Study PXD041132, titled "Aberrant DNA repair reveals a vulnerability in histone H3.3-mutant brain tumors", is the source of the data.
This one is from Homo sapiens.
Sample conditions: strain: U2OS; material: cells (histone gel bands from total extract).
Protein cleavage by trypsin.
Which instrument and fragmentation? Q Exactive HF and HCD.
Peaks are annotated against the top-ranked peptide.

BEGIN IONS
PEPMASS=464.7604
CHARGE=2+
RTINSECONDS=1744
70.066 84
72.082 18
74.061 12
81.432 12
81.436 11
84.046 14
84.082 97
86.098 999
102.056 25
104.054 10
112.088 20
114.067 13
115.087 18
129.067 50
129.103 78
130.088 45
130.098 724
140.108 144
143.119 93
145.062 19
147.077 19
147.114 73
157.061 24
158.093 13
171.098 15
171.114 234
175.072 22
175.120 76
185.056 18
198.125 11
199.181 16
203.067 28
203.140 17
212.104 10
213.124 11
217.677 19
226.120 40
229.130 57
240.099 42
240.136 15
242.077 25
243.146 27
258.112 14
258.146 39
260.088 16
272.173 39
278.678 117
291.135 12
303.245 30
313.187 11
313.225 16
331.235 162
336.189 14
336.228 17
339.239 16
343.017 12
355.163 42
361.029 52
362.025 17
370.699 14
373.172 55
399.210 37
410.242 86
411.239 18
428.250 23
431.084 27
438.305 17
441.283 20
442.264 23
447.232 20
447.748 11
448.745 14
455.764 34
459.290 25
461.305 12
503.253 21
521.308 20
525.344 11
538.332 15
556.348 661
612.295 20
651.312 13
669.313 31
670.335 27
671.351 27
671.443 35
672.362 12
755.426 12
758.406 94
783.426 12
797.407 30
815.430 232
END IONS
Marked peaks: 147.114: y1 +K, 331.235: y2 +K(prop), 459.290: y3 +Q, 556.348: y4 +P, 278.678: y4^2+, 336.189: y5^2+ +D, 758.406: y6 +S, 815.430: y7 +G, 171.114: b2 +LG, 258.146: b3 +S, 373.172: b4 +D, 129.103: y1-H2O, 130.088: y1-NH3, 313.225: y2-H2O, 441.283: y3-H2O, 442.264: y3-NH3, 370.699: y6-H2O^2+, 399.210: y7-H2O^2+, 240.136: b3-H2O, 355.163: b4-H2O, 143.119: a2, 145.062: GS internal, 175.072: SD-CO internal, 185.056: SD-H2O internal, 198.125: PQ-CO internal, 203.067: SD internal, 226.120: PQ internal, 242.077: GSD-H2O internal, 260.088: GSD internal, 313.187: QK(prop) internal, 410.242: PQK(prop) internal, 70.066: imm. P, 84.046: imm. Q-NH3, 84.082: imm. K-NH3, 86.098: imm. L/I
Peptide: LGSDPQK(prop)K, 0.90
PTMs: propionylation on K7; Monoisotopic mass: 927.5025 Da; Mass error: +4.0 ppm; Bonds covered: 7 of 7; Source protein: Cytosolic non-specific dipeptidase (CNDP2, Q96KP4); Residues: 85-92; Taxon: Homo sapiens; Observed mass: 927.506 Da; Order taken from the database: none